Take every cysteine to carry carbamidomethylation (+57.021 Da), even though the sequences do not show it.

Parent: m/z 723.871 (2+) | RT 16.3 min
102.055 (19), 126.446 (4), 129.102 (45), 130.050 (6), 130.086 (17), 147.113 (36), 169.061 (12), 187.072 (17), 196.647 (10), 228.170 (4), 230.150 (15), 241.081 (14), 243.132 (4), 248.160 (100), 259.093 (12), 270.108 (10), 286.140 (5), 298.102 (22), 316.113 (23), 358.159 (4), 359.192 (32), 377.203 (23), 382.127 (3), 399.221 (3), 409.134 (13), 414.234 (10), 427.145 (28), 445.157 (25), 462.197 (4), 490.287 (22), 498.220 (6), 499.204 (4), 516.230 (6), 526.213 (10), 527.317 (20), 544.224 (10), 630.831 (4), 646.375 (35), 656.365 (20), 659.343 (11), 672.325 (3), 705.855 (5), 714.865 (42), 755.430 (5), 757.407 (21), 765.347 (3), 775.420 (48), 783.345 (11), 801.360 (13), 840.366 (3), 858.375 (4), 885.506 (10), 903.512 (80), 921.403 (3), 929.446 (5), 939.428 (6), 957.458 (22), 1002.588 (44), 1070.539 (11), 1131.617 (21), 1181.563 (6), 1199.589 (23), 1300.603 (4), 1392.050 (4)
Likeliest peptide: EGEEVKEGVIETK
ID confidence: 0.99
Calculated monoisotopic mass: 1445.7250 Da; Explained intensity: 88%; Cleavages seen: 12 of 12; Protein match: Phospholipase/carboxylesterase/thioesterase domain-containing protein (SMACR_08347, A0A8S8ZPJ5); Residues: 174-186; Organism: Sordaria macrospora; Order taken from the database: none
Interpreted peaks:
a1+: 102.06
y1-H2O+: 129.10
y1-NH3+: 130.09
y1+: 147.11
b2-H2O+: 169.06
b2+: 187.07
int(VK): 228.17
y2-H2O+: 230.15
int(EE-H2O): 241.08
int(IE): 243.13
y2+: 248.16
int(EE): 259.09
int(EGV): 286.14
b3-H2O+: 298.10
b3+: 316.11
int(EEV): 358.16
y3-H2O+: 359.19
y3+: 377.20
int(EGVI): 399.22
int(VKEG): 414.23
b4-H2O+: 427.15
b4+: 445.16
y4+: 490.29
a5+: 516.23
b5-H2O+: 526.21
b5+: 544.22
y11++: 630.83
y6+: 646.38
y12++: 659.34
b6+: 672.33
p-H2O++: 714.87
y7-H2O+: 757.41
y7+: 775.42
b7-H2O+: 783.35
b7+: 801.36
b8-H2O+: 840.37
b8+: 858.38
y8-H2O+: 885.51
y8+: 903.51
b9-H2O+: 939.43
b9+: 957.46
y9+: 1002.59
b10+: 1070.54
y10+: 1131.62
b11-H2O+: 1181.56
b11+: 1199.59
b12+: 1300.60

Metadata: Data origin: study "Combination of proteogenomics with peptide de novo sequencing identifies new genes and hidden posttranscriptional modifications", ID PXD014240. Sample source (organism): Sordaria macrospora. Recorded for this sample: strain: R19027 (wild type); genotype: wild type; genome: PRJNA391581; material: mycelium; time: 7 days; medium: BMM liquid medium; method: trypsin digestion, pH 8. Digestion protease: trypsin.